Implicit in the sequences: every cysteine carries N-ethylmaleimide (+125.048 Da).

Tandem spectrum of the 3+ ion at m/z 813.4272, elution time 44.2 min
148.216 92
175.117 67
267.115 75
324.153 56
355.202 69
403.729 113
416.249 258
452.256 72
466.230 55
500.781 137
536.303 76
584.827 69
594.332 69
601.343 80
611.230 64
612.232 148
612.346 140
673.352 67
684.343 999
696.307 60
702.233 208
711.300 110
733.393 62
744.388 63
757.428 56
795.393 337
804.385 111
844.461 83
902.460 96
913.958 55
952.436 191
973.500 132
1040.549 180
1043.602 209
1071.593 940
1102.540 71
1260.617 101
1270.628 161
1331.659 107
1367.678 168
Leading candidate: RPLSASPPPPAPPEAASAAAADPATK
Certainty: fairly high, 90%
PTMs: none; Chemical formula: C107H172N30O35; Share of listed intensity explained: 65%; Cleavages seen: 12 of 25; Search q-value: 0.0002; Order not fixed by the main ion series: R1-S6, P13-A15, S17-A18, A20-D22, P23-K26
Explained peaks:
148.216 92 ?
175.117 67 ?
267.115 75 ?
324.153 56 internal PPE
355.202 69 b7²⁺
403.729 113 b8²⁺
416.249 258 y4
452.256 72 b9²⁺
466.230 55 internal PPEAA
500.781 137 b10²⁺
536.303 76 b11²⁺
584.827 69 b12²⁺
594.332 69 b6-H2O
601.343 80 ?
611.230 64 ?
612.232 148 ?
612.346 140 b6
673.352 67 y7
684.343 999 y15²⁺
696.307 60 ?
702.233 208 ?
711.300 110 ?
733.393 62 b15²⁺
744.388 63 y8
757.428 56 ?
795.393 337 ?
804.385 111 ?
844.461 83 ?
902.460 96 y10
913.958 55 ?
952.436 191 ?
973.500 132 y11
1040.549 180 ?
1043.602 209 a11
1071.593 940 b11
1102.540 71 ?
1260.617 101 ?
1270.628 161 y14
1331.659 107 ?
1367.678 168 y15

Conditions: The study's record names Yarrowia lipolytica and Rhodotorula toruloides. Recorded for this sample: strain: IFO0880; material: cells; method: label-free data-dependent acquisition, Orbitrap Fusion Lumos. Digestion enzyme: trypsin. How were the ions fragmented? By HCD.